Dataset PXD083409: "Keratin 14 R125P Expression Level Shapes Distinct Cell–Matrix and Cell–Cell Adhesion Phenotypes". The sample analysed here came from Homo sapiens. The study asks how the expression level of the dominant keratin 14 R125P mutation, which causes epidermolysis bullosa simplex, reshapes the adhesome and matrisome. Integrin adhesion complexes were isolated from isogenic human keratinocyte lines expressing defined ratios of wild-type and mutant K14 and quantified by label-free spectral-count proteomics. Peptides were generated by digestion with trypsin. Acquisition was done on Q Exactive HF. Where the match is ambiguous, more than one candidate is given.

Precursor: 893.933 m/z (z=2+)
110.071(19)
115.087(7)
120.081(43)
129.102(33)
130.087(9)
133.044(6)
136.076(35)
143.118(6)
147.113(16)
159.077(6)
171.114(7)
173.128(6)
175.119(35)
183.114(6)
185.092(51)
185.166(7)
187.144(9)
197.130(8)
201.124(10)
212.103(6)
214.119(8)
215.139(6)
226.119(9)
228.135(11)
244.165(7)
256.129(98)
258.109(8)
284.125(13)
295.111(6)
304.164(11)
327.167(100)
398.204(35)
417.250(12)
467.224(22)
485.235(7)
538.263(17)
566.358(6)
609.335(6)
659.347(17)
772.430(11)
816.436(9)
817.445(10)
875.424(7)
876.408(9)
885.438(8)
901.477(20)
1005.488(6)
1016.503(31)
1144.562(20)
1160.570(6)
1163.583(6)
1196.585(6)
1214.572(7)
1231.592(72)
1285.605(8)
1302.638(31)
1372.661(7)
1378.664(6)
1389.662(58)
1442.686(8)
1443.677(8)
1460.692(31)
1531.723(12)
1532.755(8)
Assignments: internal AS at 159.077; y(1) at 175.119; b(2) at 185.092; internal AAA at 214.119; a(3) at 228.135; b(3) at 256.129; y(2) at 304.164; b(4) at 327.167; b(5) at 398.204; y(3) at 417.250; b(6)-H2O at 467.224; b(6) at 485.235; b(7)-H2O at 538.263; y(5) at 659.347; y(6) at 772.430; y(7) at 901.477; y(8) at 1016.503; y(9) at 1144.562; y(10)-NH3 at 1214.572; y(10) at 1231.592; y(11)-NH3 at 1285.605; y(11) at 1302.638; y(12) at 1389.662; y(13)-H2O at 1442.686; y(13)-NH3 at 1443.677; y(13) at 1460.692; y(14) at 1531.723
Call: (ac)-AAAAASASQDELNQLER [99%]
Formula: C72H119N23O30
Calculated monoisotopic mass: 1785.8493 Da
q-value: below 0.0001
Protein's organism: Homo sapiens
Observed mass: 1785.851 Da
Order not shown by the fragments: A1-A2, N13-Q14